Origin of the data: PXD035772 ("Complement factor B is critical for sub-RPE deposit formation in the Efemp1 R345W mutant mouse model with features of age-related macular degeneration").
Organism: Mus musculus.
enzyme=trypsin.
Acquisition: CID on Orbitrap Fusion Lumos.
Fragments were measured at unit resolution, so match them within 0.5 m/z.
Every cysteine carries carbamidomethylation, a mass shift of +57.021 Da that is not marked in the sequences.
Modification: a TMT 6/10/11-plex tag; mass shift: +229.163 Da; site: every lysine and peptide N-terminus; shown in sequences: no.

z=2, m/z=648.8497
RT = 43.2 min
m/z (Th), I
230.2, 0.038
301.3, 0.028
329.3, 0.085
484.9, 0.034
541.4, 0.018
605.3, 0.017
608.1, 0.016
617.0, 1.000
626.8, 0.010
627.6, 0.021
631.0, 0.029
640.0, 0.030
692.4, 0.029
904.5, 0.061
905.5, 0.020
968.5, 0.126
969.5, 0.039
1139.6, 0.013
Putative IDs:
* VP[Oxidation]GPMGPSGPR - 25%
* VPGPM[Oxidation]GPSGPR - 10%
* VPGPMGPSGP[Oxidation]R - 10%
Measured neutral mass: 1295.685 Da
Fragment assignments (top candidate):
- 301.3: a1+
- 329.3: b1+ or y3+
- 484.9: y10++
- 640.0: p-H2O++
- 968.5: y10+ or b8+